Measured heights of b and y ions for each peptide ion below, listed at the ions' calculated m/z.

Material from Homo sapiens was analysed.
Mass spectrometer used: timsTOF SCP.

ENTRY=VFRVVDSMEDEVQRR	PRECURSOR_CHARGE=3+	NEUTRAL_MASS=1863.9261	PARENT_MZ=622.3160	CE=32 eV
M/Z  norm. int. (%)  label
344.198  7  y5++
502.314  53  b4+
575.269  74  y9++
601.382  47  b5+
632.783  53  y10++
682.317  64  y11++
687.390  71  y5+
716.409  66  b6+
731.851  100  y12++
803.441  46  b7+

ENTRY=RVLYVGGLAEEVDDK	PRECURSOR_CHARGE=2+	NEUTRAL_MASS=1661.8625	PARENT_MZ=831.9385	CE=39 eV
M/Z  norm. int. (%)  label
262.140  40  y2+
377.167  100  y3+
476.235  38  y4+
631.393  37  b5+
688.414  50  b6+
734.320  28  y6+
858.520  23  b8+
918.441  5  y8+
929.557  32  b9+
1187.642  34  b11+
1286.710  4  b12+

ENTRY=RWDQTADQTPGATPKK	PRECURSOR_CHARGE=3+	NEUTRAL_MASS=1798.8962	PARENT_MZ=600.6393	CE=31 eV
M/Z  norm. int. (%)  label
349.713  90  y7++
372.261  61  y3+
437.196  63  b7++
473.308  29  y4+
501.225  36  b8++
551.749  15  b9++
586.273  20  b4+
600.276  100  b10++
601.367  53  y6+
607.822  88  y12++
628.786  59  b11++
687.321  77  b5+
698.420  64  y7+
758.358  53  b6+
763.355  23  b14++
799.467  48  y8+
873.385  25  b7+
1001.444  42  b8+
1102.491  52  b9+

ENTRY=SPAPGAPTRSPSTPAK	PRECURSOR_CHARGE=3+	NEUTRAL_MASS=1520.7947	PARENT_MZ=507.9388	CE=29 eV
M/Z  norm. int. (%)  label
256.129  23  b3+
315.203  22  y3+
353.182  12  b4+
416.250  16  y4+
481.241  18  b6+
510.267  21  b11++
521.288  24  y10++
556.807  22  y11++
585.317  46  y12++
600.335  10  y6+
604.307  16  b13++
633.844  100  y13++
669.362  32  y14++
687.367  23  y7+
688.352  16  b15++
717.889  9  y15++
922.474  10  b10+
944.516  15  y9+
1041.569  15  y10+
1169.627  16  y12+
1266.680  5  y13+

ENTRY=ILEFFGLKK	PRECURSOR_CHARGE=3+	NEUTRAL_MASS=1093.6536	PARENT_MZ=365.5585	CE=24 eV
M/Z  norm. int. (%)  label
275.208  100  y2+
356.218  74  b3+
388.292  20  y3+
445.313  68  y4+
491.292  20  y8++
592.382  63  y5+
739.450  45  y6+
868.493  22  y7+

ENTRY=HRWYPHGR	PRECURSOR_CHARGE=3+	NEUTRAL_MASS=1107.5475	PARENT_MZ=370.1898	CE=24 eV
M/Z  norm. int. (%)  label
232.140  36  y2+
233.630  47  y4++
240.627  49  b3++
294.167  31  b2+
322.159  30  b4++
369.199  100  y3+
370.685  43  b5++
466.252  38  y4+
480.247  47  b3+
486.252  55  y7++
629.315  25  y5+
643.310  37  b4+
740.363  28  b5+
815.395  24  y6+

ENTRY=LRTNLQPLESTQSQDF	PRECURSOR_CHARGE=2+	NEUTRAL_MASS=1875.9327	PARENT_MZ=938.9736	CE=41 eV
M/Z  norm. int. (%)  label
270.192  69  b2+
281.113  100  y2+
409.172  44  y3+
485.283  65  b4+
496.204  59  y4+
598.367  92  b5+
624.262  54  y5+
725.310  73  y6+
726.426  92  b6+
812.342  57  y7+
823.478  32  b7+
936.562  36  b8+
941.385  9  y8+
1065.605  53  b9+
1151.521  41  y10+
1152.637  38  b10+
1381.743  22  b12+

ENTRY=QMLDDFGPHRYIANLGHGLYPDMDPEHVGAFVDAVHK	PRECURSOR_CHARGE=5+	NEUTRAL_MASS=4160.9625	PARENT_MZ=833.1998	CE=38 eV
M/Z  norm. int. (%)  label
383.240  74  y3+
454.277  99  y4+
488.217  35  b4+
590.317  100  y11++
599.277  71  b10++
703.365  51  y13++
815.441  74  y7+
829.891  36  b14++
932.438  78  y17++
943.500  78  y9+
1068.526  17  b19++
1321.618  13  b23++

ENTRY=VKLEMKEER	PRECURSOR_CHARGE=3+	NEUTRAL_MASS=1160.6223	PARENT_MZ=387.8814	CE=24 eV
M/Z  norm. int. (%)  label
304.162  31  y2+
346.673  87  y5++
411.195  81  y6++
433.204  65  y3+
467.737  94  y7++
470.297  82  b4+
494.263  100  b8++
531.784  99  y8++
561.299  55  y4+
692.340  44  y5+
821.382  74  y6+
934.466  78  y7+

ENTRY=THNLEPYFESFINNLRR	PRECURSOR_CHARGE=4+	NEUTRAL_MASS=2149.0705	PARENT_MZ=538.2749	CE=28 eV
M/Z  norm. int. (%)  label
353.157  88  b3+
393.241  31  y6++
466.241  58  b4+
466.775  59  y7++
510.291  68  y8++
574.812  75  y9++
595.283  100  b5+
648.346  68  y10++
672.390  47  y5+
729.878  65  y11++
778.404  45  y12++
785.474  48  y6+
855.400  22  b7+
932.542  36  y7+